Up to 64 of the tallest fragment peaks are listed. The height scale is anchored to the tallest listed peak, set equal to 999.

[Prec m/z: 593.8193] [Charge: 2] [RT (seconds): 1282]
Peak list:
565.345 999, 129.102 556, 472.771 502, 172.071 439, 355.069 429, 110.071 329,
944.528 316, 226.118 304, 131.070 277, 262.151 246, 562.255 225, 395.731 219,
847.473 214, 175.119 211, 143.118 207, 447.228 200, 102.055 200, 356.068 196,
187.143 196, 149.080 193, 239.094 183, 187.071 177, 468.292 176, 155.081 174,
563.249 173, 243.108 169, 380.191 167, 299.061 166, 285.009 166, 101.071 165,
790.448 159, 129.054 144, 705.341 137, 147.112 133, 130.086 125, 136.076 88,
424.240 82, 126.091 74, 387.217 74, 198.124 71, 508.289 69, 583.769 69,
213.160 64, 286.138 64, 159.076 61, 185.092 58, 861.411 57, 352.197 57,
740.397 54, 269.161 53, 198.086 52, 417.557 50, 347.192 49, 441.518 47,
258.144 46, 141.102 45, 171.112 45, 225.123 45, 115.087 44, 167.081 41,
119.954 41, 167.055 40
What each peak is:
565.345  y5
472.771  y9(2+)
172.071  b2
944.528  y9
226.118  internal-APG
395.731  y7(2+)
847.473  y8
175.119  y1
468.292  y4
243.108  b3
380.191  internal-PGPQ
101.071  Q immonium
790.448  y7
424.240  y8(2+)
387.217  y7-17(2+)
508.289  y10(2+)
Possible sequences: {"GNAPGPQPPPVR": "very strong"}
Chemical formula: C52H83N17O15 | Intensity explained: 41% | Protein's organism: Homo sapiens | Specificity: one end was not made by the enzyme | Stretches of unproven order: G1-N2, P6-Q7, P9-V11

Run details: Sample from Homo sapiens. Conditions of this sample: clinical group: acute myeloid leukemia; treatment: FOXC1 antibody pull-down; extract: RIME immunoprecipitate. Proteolytic enzyme: trypsin. Spectra from Q Exactive, fragmentation method HCD.